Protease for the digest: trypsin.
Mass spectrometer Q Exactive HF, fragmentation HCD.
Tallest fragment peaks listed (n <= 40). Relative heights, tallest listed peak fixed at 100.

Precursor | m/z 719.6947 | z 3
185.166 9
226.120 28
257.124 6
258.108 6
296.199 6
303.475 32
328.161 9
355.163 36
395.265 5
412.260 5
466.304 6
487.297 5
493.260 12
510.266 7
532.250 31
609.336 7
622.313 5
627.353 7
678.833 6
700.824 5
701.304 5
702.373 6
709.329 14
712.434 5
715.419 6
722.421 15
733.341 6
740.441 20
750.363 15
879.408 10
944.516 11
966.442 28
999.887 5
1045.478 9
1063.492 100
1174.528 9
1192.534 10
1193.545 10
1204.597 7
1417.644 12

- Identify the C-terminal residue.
  Lysine (K).

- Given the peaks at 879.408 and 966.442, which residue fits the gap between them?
  The gap comes to 87.034. The residue that fits is serine (S), residue mass 87.032.

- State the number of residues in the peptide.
  Residues: 20.

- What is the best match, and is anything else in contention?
  LVAQQSLPQEPSEQETGTSK
Match confidence: near certain

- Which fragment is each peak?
  y10 1063.492 | internal PQE 355.163 | y10 2+ 532.250 | internal PQ 226.120 | y9 966.442 | b7 740.441 | y7 750.363 | b7-H2O 722.421 | y13 2+ 709.329 | y5 493.260 | y13 1417.644 | y11 M+1 1193.545 | y11 1192.534 | y8 879.408 | internal AQQ 328.161 | a2 185.166 | y11-H2O 1174.528 | y10-H2O 1045.478 | b6 627.353 | b6-H2O 609.336 | internal QE 258.108 | y7-NH3 733.341 | internal QQ 257.124 | y6 622.313 | a7 712.434 | b4 412.260

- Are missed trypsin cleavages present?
  None present.

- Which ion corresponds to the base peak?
  m/z 1063.492 corresponds to y10, i.e. the last 10 residues (PSEQETGTSK), charge 1+.

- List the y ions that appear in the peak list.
  y5, y6, y7, y8, y9, y10, y11 and y13.

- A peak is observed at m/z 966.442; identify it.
  Peak at m/z 966.442, assigned y9: the last 9 residues (SEQETGTSK), charge 1+.